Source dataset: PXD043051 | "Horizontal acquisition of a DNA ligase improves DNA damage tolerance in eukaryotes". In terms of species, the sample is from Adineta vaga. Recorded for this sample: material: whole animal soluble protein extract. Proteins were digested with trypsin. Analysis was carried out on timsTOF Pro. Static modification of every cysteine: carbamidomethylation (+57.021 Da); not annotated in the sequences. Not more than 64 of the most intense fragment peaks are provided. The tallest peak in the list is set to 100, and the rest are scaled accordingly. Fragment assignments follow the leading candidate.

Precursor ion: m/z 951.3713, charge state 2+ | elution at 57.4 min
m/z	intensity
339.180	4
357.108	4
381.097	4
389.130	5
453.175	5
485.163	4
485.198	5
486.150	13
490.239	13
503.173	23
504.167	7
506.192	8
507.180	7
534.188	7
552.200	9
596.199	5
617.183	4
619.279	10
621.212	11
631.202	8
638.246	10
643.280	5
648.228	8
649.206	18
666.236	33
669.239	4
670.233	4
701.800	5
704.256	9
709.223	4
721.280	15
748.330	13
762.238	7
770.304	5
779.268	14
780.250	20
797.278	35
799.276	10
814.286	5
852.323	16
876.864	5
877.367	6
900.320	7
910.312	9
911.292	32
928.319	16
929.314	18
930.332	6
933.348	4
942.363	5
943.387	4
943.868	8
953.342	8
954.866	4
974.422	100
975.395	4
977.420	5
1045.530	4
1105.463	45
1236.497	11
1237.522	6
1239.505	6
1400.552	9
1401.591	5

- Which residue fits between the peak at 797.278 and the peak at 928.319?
  The observed gap, 131.041, agrees with the residue mass of methionine (M), 131.040.

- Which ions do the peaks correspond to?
  357.108 -> b4-NH3, 389.130 -> internal SGDE, 485.163 -> b5-H2O, 486.150 -> b5-NH3, 490.239 -> y3, 503.173 -> b5, 619.279 -> y4, 638.246 -> a6, 648.228 -> b6-H2O, 649.206 -> b6-NH3, 666.236 -> b6, 748.330 -> y5, 779.268 -> b7-H2O, 780.250 -> b7-NH3, 797.278 -> b7, 877.367 -> y6, 900.320 -> a8, 910.312 -> b8-H2O, 911.292 -> b8-NH3, 928.319 -> b8, 929.314 -> b8 M+1, 942.363 -> prec-H2O 2+, 974.422 -> y7, 1105.463 -> y8, 1236.497 -> y9

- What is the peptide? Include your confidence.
  NSGDEYMMPEEEWER (0.99)